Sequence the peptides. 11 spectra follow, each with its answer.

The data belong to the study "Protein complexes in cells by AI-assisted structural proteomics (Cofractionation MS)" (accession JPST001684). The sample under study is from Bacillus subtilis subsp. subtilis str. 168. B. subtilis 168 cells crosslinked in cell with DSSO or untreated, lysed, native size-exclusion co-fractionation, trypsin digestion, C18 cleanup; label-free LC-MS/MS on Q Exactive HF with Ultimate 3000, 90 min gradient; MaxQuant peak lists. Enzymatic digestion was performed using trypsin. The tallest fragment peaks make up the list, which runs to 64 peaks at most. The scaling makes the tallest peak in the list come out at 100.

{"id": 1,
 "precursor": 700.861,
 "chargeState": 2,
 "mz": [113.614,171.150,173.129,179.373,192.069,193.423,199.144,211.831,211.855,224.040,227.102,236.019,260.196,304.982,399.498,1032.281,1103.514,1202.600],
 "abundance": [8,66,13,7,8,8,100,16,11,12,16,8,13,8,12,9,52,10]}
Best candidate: VVVPEEEETEIK
How sure: 0.90
Peak labels: 171.15 -> a2; 199.14 -> b2; 227.10 -> internal-PE; 260.20 -> y2; 1103.51 -> y9; 1202.60 -> y10

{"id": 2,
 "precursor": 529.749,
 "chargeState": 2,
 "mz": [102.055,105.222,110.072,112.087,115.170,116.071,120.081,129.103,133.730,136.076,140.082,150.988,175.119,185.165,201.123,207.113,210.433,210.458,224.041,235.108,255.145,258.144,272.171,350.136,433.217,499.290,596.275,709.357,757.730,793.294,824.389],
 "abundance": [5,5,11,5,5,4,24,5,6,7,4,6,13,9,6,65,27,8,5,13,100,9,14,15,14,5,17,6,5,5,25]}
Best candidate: SFDLYGNSR
How sure: 0.99
Peak labels: 112.09 -> imm. R-NH3; 120.08 -> imm. F; 136.08 -> imm. Y; 175.12 -> y1; 207.11 -> a2; 235.11 -> b2; 350.14 -> b3; 433.22 -> y4; 596.28 -> y5; 709.36 -> y6; 824.39 -> y7

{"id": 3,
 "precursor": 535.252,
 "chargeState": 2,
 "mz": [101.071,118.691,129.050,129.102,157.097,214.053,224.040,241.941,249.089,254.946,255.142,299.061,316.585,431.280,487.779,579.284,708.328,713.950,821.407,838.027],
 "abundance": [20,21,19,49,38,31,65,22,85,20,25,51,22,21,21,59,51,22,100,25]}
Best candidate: TM(+15.99)IESGYPR
How sure: 0.90
Peak labels: 249.09 -> b2; 255.14 -> y2-NH3; 579.28 -> y5; 708.33 -> y6; 821.41 -> y7

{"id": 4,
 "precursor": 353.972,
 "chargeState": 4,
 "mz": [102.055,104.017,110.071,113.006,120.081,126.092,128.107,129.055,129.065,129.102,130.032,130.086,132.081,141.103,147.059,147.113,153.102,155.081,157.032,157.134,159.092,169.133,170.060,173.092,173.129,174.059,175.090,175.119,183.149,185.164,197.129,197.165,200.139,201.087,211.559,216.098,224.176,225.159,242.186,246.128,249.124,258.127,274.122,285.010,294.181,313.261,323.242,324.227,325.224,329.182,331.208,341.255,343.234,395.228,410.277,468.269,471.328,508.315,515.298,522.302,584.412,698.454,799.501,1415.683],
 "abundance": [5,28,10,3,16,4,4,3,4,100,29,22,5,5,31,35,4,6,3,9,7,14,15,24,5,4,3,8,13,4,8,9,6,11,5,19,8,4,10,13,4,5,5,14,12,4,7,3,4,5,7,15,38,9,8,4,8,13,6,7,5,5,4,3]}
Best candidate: KLVC[+71.0371]VTNLKPVK
How sure: 0.90
Peak labels: 129.10 -> y1-H2O; 130.09 -> y1-NH3; 147.11 -> y1; 224.18 -> b2-H2O; 225.16 -> b2-NH3; 242.19 -> b2; 313.26 -> a3; 323.24 -> b3-H2O; 324.23 -> b3-NH3; 325.22 -> y3-H2O; 329.18 -> internal-TNL; 341.26 -> b3; 343.23 -> y3; 471.33 -> y4; 515.30 -> b4; 584.41 -> y5; 698.45 -> y6; 799.50 -> y7

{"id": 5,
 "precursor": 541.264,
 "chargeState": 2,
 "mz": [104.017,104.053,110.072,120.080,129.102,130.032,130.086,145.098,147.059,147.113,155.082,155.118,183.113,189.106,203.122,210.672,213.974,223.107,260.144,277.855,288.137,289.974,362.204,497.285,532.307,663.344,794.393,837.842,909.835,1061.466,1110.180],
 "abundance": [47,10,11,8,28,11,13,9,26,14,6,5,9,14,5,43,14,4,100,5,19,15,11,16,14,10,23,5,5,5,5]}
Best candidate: C[+71.0371]LMMGLTNK
How sure: 0.90
Peak labels: 104.05 -> imm. M; 129.10 -> y1-H2O; 130.09 -> y1-NH3; 147.06 -> a1; 147.11 -> y1; 260.14 -> a2; 288.14 -> b2; 362.20 -> y3; 532.31 -> y5; 663.34 -> y6; 794.39 -> y7

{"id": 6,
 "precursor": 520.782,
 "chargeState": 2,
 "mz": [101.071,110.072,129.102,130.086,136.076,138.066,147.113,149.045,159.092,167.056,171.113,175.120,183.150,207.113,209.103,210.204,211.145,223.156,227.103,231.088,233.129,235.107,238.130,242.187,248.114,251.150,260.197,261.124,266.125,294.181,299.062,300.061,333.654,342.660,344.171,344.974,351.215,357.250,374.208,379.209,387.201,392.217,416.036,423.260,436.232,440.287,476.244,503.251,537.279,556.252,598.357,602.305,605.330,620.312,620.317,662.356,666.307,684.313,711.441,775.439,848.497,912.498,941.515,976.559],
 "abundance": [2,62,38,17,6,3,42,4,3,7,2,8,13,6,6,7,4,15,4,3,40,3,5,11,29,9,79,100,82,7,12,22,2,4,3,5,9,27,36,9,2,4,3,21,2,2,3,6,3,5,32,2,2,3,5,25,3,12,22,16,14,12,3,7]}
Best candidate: GAHIGTM(+15.99)PLK
How sure: 0.99
Peak labels: 101.07 -> a2; 110.07 -> imm. H; 129.10 -> y1-H2O; 130.09 -> y1-NH3; 147.11 -> y1; 171.11 -> internal-IG; 183.15 -> internal-PL-CO; 209.10 -> internal-AH; 211.15 -> internal-PL; 223.16 -> internal-HI-CO; 238.13 -> a3; 242.19 -> y2-H2O; 248.11 -> b3-H2O; 251.15 -> internal-HI; 260.20 -> y2; 266.13 -> b3; 333.65 -> b7-H2O(2+); 342.66 -> b7(2+); 351.22 -> a4; 357.25 -> y3; 379.21 -> b4; 436.23 -> b5; 440.29 -> y4-CH4SO; 537.28 -> b6; 598.36 -> y6-CH4SO; 605.33 -> y5; 620.32 -> b7-CH4SO; 662.36 -> y6; 666.31 -> b7-H2O; 684.31 -> b7; 711.44 -> y7-CH4SO; 775.44 -> y7; 848.50 -> y8-CH4SO; 912.50 -> y8

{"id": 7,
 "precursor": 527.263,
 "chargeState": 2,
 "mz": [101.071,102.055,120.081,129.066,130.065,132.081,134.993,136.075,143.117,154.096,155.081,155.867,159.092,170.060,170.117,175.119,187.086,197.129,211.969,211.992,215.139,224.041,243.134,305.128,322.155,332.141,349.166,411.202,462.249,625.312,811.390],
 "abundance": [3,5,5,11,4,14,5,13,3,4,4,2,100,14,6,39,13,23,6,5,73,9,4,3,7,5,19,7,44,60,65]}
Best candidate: EIWYLC[+71.0371]R
How sure: 0.90
Peak labels: 102.06 -> a1; 136.08 -> imm. Y; 159.09 -> imm. W; 175.12 -> y1; 215.14 -> a2; 243.13 -> b2; 332.14 -> y2-NH3; 349.17 -> y2; 411.20 -> b3-H2O; 462.25 -> y3; 625.31 -> y4; 811.39 -> y5

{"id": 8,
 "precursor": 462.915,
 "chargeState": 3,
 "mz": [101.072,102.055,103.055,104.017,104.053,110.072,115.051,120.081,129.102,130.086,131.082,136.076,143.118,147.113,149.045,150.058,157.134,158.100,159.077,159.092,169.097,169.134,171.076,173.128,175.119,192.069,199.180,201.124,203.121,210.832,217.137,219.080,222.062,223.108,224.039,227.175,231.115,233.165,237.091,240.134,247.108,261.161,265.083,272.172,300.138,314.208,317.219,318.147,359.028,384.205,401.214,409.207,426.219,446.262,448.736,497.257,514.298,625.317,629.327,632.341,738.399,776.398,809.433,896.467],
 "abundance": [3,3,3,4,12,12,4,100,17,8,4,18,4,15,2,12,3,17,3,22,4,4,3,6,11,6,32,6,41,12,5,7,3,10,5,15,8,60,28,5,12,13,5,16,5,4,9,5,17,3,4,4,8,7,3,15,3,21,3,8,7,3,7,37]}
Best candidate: FIMVSALQAHNR
How sure: 0.99
Peak labels: 101.07 -> imm. Q; 104.05 -> imm. M; 110.07 -> imm. H; 120.08 -> imm. F; 131.08 -> internal-SA-CO; 159.08 -> internal-SA; 175.12 -> y1; 203.12 -> internal-MV-CO; 231.12 -> internal-MV; 233.17 -> a2; 261.16 -> b2; 300.14 -> internal-MVS-H2O; 318.15 -> internal-MVS; 426.22 -> y3; 448.74 -> y8(2+); 497.26 -> y4; 625.32 -> y5; 738.40 -> y6; 809.43 -> y7; 896.47 -> y8

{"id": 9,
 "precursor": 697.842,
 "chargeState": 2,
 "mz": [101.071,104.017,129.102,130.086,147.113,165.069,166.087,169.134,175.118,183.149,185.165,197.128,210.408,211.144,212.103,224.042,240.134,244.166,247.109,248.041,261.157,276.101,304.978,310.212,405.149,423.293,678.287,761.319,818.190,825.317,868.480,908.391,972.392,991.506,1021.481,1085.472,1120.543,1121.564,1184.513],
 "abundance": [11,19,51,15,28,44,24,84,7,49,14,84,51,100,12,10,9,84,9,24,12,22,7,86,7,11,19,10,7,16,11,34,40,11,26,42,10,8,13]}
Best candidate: LPVIFM[+15.9949]C[+71.0371]ENNK
How sure: 0.90
Peak labels: 129.10 -> y1-H2O; 130.09 -> y1-NH3; 147.11 -> y1; 183.15 -> a2; 211.14 -> b2; 261.16 -> y2; 310.21 -> b3; 423.29 -> b4; 678.29 -> y5; 761.32 -> y6-CH4SO; 825.32 -> y6; 908.39 -> y7-CH4SO; 972.39 -> y7; 1021.48 -> y8-CH4SO; 1085.47 -> y8; 1120.54 -> y9-CH4SO

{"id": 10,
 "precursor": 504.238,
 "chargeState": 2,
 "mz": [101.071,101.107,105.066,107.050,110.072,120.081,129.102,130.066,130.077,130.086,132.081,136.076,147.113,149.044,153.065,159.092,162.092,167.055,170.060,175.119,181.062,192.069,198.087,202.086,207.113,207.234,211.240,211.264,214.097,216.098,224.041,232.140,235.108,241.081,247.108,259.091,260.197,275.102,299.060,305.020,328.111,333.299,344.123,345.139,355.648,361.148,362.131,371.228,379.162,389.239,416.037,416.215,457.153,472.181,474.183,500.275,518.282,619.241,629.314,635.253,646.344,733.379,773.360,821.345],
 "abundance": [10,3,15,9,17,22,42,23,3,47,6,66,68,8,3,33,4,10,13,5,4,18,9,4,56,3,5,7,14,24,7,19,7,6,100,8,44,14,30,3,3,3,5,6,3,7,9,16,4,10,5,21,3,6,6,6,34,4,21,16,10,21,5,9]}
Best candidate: (-17.03)-QYSQEELK
How sure: 0.99
Peak labels: 101.07 -> imm. Q; 101.11 -> imm. K; 129.10 -> y1-H2O; 130.09 -> y1-NH3; 136.08 -> imm. Y; 147.11 -> y1; 198.09 -> internal-SQ-H2O; 216.10 -> internal-SQ; 241.08 -> internal-EE-H2O; 247.11 -> a2; 259.09 -> internal-EE; 260.20 -> y2; 275.10 -> b2; 344.12 -> b3-H2O; 345.14 -> internal-SQE; 361.15 -> internal-YSQ-H2O; 362.13 -> b3; 371.23 -> y3-H2O; 379.16 -> internal-YSQ; 389.24 -> y3; 472.18 -> b4-H2O; 474.18 -> internal-SQEE; 500.28 -> y4-H2O; 518.28 -> y4; 619.24 -> b5; 629.31 -> y5-NH3; 646.34 -> y5; 733.38 -> y6

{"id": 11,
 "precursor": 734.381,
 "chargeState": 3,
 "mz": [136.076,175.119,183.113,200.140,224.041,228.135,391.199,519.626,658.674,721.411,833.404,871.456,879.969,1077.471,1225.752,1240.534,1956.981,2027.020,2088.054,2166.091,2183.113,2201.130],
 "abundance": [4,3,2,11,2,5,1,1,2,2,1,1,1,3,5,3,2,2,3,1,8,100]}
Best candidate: LNSQSDDTDIRRAELALQR
How sure: 0.90
Peak labels: 175.12 -> y1; 200.14 -> a2; 228.14 -> b2; 658.67 -> y17(3+); 721.41 -> y12(2+); 879.97 -> y15(2+); 1225.75 -> y10; 1956.98 -> y17-NH3; 2027.02 -> b18; 2088.05 -> y18; 2201.13 -> prec